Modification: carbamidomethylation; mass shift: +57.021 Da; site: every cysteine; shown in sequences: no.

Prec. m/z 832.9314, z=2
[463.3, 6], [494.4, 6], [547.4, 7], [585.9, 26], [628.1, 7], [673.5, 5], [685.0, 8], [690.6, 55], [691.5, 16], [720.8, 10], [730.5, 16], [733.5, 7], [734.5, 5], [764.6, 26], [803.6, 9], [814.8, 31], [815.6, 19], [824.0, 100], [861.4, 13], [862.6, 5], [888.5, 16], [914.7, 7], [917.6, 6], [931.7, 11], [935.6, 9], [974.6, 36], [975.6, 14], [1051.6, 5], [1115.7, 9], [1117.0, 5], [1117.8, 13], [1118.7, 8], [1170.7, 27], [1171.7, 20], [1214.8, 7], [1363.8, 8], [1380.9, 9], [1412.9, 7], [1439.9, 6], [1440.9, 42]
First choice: HSPEVNLGTPSLMFK[+8.0142], probability 99%
Calculated mass: 1663.8483 Da | Bonds covered: 6 of 14 | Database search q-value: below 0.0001 | From protein: Glyoxalase family protein (NWMN_1416, A0A0H3K8N6) | Protein positions: 65-79 | Species: Staphylococcus aureus | Residues the ladder does not order: P3-V5, N6-L7, G8-T9, P10-M13, F14-K15
Marked peaks: 824.0 [parent-H2O++], 1440.9 [y13], 764.6 [y14++], 888.5 [y8], 730.5 [y6], 1115.7 [y10], 935.6 [b9], 1363.8 [b13], 917.6 [b9-H2O]

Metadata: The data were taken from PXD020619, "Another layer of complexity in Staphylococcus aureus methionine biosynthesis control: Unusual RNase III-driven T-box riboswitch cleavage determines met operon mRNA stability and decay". Sample from Staphylococcus aureus subsp. aureus str. Newman. Sample details: strain: Newman; material: cells; medium: chemically defined medium without methionine; treatment: methionine addition after methionine deprivation; dose: 10 mM methionine. Enzyme used for proteolysis: trypsin. Fragment m/z values are accurate only to about 0.5.